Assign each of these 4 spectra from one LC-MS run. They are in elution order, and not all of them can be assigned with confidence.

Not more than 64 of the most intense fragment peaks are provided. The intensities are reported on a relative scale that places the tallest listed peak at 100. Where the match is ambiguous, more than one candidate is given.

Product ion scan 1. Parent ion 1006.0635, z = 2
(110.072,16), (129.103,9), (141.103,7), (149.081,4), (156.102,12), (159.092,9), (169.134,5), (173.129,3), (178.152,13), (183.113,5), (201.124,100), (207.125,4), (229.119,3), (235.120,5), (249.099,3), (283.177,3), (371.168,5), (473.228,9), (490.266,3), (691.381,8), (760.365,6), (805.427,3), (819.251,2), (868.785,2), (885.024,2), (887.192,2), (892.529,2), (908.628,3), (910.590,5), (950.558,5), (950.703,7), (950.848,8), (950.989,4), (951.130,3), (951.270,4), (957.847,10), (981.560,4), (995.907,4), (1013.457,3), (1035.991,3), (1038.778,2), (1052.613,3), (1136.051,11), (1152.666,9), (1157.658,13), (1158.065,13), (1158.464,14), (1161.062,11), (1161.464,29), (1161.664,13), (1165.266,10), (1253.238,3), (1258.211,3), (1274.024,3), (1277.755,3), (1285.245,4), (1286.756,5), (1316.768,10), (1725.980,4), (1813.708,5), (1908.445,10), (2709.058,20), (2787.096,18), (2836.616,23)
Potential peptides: unidentified
Precursor neutral mass: 2010.112 Da

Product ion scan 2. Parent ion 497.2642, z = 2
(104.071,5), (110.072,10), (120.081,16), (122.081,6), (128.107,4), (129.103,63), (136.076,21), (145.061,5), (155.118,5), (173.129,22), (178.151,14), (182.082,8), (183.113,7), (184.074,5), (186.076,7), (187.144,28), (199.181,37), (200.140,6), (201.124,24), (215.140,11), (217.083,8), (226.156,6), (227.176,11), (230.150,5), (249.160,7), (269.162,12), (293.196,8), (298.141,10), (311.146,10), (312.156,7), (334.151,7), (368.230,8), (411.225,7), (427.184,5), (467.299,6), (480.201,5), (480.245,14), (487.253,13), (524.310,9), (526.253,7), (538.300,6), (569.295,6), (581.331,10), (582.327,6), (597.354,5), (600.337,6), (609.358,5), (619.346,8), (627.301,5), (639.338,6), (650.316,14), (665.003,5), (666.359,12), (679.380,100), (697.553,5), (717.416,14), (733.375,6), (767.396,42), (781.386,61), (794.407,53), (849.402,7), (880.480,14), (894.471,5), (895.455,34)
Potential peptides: no peptide assigned
Precursor neutral mass: 992.514 Da

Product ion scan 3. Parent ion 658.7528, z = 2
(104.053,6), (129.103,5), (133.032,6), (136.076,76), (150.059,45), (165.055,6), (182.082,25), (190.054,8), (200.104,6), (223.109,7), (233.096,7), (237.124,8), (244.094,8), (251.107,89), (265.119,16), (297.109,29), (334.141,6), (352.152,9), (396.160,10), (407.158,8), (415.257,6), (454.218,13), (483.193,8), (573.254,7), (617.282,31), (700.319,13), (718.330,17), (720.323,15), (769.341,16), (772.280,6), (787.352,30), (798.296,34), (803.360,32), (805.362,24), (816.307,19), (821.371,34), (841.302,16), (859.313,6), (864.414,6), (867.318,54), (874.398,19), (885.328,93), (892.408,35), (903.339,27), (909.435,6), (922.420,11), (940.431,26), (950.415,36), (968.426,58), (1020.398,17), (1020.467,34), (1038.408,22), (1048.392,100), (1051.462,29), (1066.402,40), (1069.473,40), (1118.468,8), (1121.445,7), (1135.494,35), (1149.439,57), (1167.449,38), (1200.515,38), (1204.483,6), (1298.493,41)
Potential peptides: no reliable match
Precursor neutral mass: 1315.491 Da
A peptide near this m/z would explain some peaks: KVDDDFTAQDY, 2+, precursor 658.79. Ions: y1+ 182.082, y2+ 297.109, b5+ 573.254, b6+ 720.323, b7+ 821.371, b8+ 892.408, b9+ 1020.467, b10+ 1135.494

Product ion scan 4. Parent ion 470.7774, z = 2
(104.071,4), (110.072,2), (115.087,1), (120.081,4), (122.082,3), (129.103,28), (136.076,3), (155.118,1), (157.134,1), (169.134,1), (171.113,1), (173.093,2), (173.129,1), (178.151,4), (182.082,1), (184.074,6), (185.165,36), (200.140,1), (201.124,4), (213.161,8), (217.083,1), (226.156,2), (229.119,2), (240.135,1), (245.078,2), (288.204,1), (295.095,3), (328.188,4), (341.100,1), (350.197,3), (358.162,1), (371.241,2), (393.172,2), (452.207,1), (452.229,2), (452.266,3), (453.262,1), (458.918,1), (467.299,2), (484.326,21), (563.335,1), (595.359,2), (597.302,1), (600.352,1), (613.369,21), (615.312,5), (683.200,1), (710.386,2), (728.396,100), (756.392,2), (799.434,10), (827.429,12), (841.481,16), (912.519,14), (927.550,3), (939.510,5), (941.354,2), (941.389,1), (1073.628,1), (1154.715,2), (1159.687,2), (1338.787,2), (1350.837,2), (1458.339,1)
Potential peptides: no peptide assigned
Precursor neutral mass: 939.540 Da

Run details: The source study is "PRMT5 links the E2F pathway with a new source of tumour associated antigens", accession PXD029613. Biological source: Homo sapiens. The sample: strain: HCT116; material: colon cancer cells. No protease digestion was performed before the peptides were measured. What were the spectra measured on? Orbitrap Fusion Lumos.